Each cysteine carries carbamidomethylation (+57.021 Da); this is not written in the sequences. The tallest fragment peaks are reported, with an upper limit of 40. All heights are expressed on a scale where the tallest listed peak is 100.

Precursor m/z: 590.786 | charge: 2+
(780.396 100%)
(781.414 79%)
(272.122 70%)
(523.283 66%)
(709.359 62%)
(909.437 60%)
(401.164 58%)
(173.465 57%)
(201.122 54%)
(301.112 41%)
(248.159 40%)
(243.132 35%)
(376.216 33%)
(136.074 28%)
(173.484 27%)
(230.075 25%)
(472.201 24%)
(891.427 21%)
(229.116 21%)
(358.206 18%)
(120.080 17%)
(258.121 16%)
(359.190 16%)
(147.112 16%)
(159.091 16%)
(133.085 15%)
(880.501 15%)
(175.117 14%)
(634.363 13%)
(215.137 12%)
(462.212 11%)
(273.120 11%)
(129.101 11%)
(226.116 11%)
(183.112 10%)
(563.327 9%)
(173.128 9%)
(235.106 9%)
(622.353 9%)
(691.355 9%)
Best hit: [Carbamyl]-DLEAWFQTK
ID confidence: 0.90
Modified residues: carbamylation on the N-terminus
Elemental formula: C54H77N13O17
Monoisotopic mass: 1179.5560 Da
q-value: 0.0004
Observed mass: 1179.557 Da
Peak annotations:
(780.396 100%) "y6"
(781.414 79%) "none"
(272.122 70%) "b2"
(523.283 66%) "y4"
(709.359 62%) "y5"
(909.437 60%) "y7"
(401.164 58%) "b3"
(173.465 57%) "none"
(201.122 54%) "none"
(301.112 41%) "none"
(248.159 40%) "y2"
(243.132 35%) "int(LE)"
(376.216 33%) "y3"
(136.074 28%) "none"
(173.484 27%) "none"
(230.075 25%) "none"
(472.201 24%) "b4"
(891.427 21%) "y7-H2O"
(229.116 21%) "none"
(358.206 18%) "y3-H2O"
(120.080 17%) "immonium F"
(258.121 16%) "int(AW)"
(359.190 16%) "y3-NH3"
(147.112 16%) "y1"
(159.091 16%) "immonium W"
(133.085 15%) "none"
(880.501 15%) "none"
(175.117 14%) "none"
(634.363 13%) "none"
(215.137 12%) "int(LE-CO)"
(462.212 11%) "int(WFQ)"
(273.120 11%) "none"
(129.101 11%) "y1-H2O"
(226.116 11%) "none"
(183.112 10%) "none"
(563.327 9%) "none"
(173.128 9%) "none"
(235.106 9%) "none"
(622.353 9%) "none"
(691.355 9%) "y5-H2O"

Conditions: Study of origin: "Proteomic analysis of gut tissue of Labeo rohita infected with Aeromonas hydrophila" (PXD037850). Derived from Labeo rohita. Experimental condition: material: intestine tissue; treatment: vehicle (PBS injection); time: 48 hours post infection. The peptides come from proteins digested with trypsin. Recorded with HCD fragmentation (instrument: Orbitrap Fusion).